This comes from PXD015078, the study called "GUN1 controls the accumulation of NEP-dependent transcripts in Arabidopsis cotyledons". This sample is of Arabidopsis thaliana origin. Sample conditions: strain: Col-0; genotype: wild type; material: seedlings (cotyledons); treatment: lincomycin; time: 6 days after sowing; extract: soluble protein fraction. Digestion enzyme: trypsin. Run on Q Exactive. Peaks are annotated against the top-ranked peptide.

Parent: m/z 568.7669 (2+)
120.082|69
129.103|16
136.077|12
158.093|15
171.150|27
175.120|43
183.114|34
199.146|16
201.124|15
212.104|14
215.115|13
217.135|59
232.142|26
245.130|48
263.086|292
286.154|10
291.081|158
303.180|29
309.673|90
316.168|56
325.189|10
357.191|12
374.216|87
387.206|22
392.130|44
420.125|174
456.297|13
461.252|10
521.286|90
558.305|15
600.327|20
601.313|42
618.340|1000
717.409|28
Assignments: y(1) +R 175.12; y(2) +G 232.14; y(3) +A 303.18; y(4) +A 374.22; y(5) +F 521.29; y(6) +P 618.34; y(6)(2+) 309.67; y(7) +V 717.41; b(2) +C(+39.99)F 291.08; b(3) +E 420.13; y(1)-NH3 158.09; y(2)-NH3 215.12; y(3)-NH3 286.15; y(4)-NH3 357.19; y(6)-NH3 601.31; a(2) 263.09; a(3) 392.13; internal PF-CO 217.14; internal PF 245.13; internal PFA 316.17; internal PFAA 387.21; imm. F 120.08
Peptide candidates:
* C(+39.99)FEVPFAAGR (prob. 0.75)
* another sequence or form (prob. 0.25)
Precursor neutral mass: 1135.519 Da